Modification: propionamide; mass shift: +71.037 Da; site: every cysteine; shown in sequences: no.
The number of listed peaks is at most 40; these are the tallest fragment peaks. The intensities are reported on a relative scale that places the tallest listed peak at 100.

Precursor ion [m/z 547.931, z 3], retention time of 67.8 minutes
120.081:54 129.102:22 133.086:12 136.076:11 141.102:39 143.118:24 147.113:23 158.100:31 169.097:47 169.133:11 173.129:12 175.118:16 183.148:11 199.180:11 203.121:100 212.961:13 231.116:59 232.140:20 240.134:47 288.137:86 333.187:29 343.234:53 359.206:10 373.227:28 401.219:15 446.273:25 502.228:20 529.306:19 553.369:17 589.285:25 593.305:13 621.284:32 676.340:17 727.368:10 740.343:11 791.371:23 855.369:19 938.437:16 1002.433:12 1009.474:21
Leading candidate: MVGIPAAFDM[+15.9949]M[+15.9949]LTGR
P(correct): 0.99
PTMs: oxidation on M10 and oxidation on M11
Chemical formula: C70H116N18O21S3
Calculated mass: 1640.7725 Da
Bonds covered: 11 of 14
Species: Bos taurus
Observed mass: 1640.771 Da
Residues whose order the peaks leave open: M1-V2, P5-A7
Assigned peaks: 120.081: immonium F, 141.102: int PA-CO, 169.097: int PA, 175.118: y1, 203.121: a2, 231.116: b2, 232.140: y2, 240.134: int PAA, 288.137: b3, 333.187: y3, 373.227: a4, 401.219: b4, 446.273: y4, 502.228: int PAAFD, 529.306: y5-CH4SO, 589.285: y11-CH4SO²⁺, 593.305: y5, 621.284: y11²⁺, 676.340: y6-CH4SO, 740.343: y6, 791.371: y7-CH4SO, 855.369: y7, 938.437: y8-CH4SO, 1002.433: y8, 1009.474: y9-CH4SO

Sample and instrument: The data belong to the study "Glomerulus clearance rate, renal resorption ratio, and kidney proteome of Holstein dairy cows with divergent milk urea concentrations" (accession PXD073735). The analysed material came from Bos taurus. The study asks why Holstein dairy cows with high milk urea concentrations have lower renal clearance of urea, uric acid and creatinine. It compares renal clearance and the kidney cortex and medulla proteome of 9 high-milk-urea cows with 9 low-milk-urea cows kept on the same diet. Conditions of this sample: strain: German Holstein; material: kidney cortex and medulla; medium: total mixed ration, 15% crude protein. enzyme=trypsin. Source instrument: Q Exactive HF.